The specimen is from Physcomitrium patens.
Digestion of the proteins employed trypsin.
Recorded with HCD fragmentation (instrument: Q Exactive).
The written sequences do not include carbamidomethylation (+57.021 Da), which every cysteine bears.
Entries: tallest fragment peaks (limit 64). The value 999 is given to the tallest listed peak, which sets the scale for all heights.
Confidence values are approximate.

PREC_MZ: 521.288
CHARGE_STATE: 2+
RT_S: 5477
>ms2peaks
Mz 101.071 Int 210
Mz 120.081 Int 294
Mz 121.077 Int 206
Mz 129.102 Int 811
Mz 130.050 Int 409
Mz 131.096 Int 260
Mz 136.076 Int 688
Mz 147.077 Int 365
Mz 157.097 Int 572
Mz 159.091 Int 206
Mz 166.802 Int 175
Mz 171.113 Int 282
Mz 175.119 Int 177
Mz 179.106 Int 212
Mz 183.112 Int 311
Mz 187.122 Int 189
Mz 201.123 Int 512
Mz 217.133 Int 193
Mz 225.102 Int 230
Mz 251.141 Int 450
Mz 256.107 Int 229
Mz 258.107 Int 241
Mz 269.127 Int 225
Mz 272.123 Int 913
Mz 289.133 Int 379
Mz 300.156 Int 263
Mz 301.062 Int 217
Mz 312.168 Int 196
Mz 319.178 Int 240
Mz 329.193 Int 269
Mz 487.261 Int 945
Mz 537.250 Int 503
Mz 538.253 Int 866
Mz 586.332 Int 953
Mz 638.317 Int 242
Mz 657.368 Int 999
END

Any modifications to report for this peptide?
The answer is no.

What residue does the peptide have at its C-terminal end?
It is arginine (R).

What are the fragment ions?
175.119 -> y1 | 329.193 -> y3 | 487.261 -> y5 | 586.332 -> y6 | 657.368 -> y7 | 157.097 -> b2 | 272.123 -> b3 | 312.168 -> y3-NH3 | 129.102 -> a2 | 171.113 -> AV internal | 300.156 -> DIA internal

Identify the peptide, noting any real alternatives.
GVDIAVGTPGR
Estimated confidence: 99%

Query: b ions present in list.
b2 and b3.

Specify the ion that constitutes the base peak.
What appears at m/z 657.368 is y7, namely the last 7 residues (AVGTPGR), charge 1+.

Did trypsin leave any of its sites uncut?
There are none.

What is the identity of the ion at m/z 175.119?
Identity of m/z 175.119: y1 - the last residue (R), charge 1+.